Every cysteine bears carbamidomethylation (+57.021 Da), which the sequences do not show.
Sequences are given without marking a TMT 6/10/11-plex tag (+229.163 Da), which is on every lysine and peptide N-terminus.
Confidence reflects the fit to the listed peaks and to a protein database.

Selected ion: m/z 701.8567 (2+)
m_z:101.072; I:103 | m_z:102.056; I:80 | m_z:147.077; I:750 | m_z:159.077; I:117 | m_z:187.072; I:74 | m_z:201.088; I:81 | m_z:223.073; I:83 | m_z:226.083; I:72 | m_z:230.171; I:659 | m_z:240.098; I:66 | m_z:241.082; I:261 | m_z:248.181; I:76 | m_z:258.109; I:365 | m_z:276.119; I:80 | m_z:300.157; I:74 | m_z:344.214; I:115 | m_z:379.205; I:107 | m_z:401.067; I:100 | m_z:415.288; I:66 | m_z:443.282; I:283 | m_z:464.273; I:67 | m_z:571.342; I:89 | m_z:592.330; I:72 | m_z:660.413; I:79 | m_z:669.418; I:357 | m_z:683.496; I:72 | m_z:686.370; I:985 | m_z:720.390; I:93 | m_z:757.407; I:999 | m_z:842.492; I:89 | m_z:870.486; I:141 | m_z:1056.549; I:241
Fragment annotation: 147.077 y1 | 276.119 y2 | 344.214 b1 | 443.282 b2 | 571.342 b3 | 686.370 b4 | 757.407 b5 | 870.486 b6 | 1056.549 b8 | 258.109 y2-H2O | 415.288 a2 | 842.492 a6 | 159.077 internal DA-CO | 187.072 internal DA | 201.088 internal AE | 300.157 internal DAI | 101.072 Q immonium | 102.056 E immonium | 230.171 tag ion
Putative peptide: NVQDAIADAEQ
P(correct): 0.99
PTMs: only the fixed ones; Molecular formula: C55[13C]4H96N15[15N]O23; Calculated monoisotopic mass: 1401.6939 Da; Bonds covered: 9 of 10; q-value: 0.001; Precursor neutral mass: 1401.699 Da; Termini: one end was not made by the enzyme; Order not fixed by the main ion series: A7-D8

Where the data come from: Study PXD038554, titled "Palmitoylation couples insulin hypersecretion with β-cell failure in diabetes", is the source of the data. Sample from Mus musculus. Experimental condition: material: pancreatic islets; extract: acyl-RAC palmitoylated protein enrichment. The peptides come from proteins digested with trypsin. MS instrument: Q Exactive HF.